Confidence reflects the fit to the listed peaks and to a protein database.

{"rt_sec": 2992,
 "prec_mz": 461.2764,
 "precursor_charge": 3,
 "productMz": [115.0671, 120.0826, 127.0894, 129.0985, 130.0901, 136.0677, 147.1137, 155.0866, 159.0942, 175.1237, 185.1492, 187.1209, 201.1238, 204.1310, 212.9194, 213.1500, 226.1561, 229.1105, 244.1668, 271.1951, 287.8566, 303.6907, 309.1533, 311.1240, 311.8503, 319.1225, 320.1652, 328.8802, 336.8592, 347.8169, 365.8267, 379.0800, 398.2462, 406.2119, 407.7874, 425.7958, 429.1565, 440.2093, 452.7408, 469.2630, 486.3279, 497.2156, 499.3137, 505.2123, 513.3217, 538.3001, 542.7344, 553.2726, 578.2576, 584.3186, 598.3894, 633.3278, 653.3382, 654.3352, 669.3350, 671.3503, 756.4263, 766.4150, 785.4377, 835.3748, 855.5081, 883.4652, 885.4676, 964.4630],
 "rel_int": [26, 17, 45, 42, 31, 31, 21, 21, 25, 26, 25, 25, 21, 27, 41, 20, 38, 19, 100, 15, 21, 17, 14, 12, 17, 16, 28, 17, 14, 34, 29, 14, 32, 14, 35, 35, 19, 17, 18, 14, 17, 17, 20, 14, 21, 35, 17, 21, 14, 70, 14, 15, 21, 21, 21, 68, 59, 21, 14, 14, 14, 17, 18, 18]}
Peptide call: RLQADSLVLAAPK, probability 0.99
PTMs: none; Chemical formula: C61H108N18O18; Precursor error: -1.1 ppm; Matched intensity: 21%; Bond coverage: 5 of 12; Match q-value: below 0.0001; Protein match: Transcriptional regulator (Cgl0454, Q8NT56); Location: 160-172; Organism: Corynebacterium glutamicum
Peak identities: 147.1137 (y1) | 226.1561 (y2-H2O) | 244.1668 (y2) | 584.3186 (b5) | 598.3894 (y6) | 653.3382 (b6-H2O) | 671.3503 (b6)

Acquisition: Sample from Corynebacterium glutamicum ATCC 13032. Sample details: strain: ATCC 13032; genotype: wild type; material: cells; medium: glucose minimal medium; time: late exponential phase; treatment: regular iron; dose: 36 µM iron. Digestion enzyme: trypsin. MS instrument: TripleTOF 6600.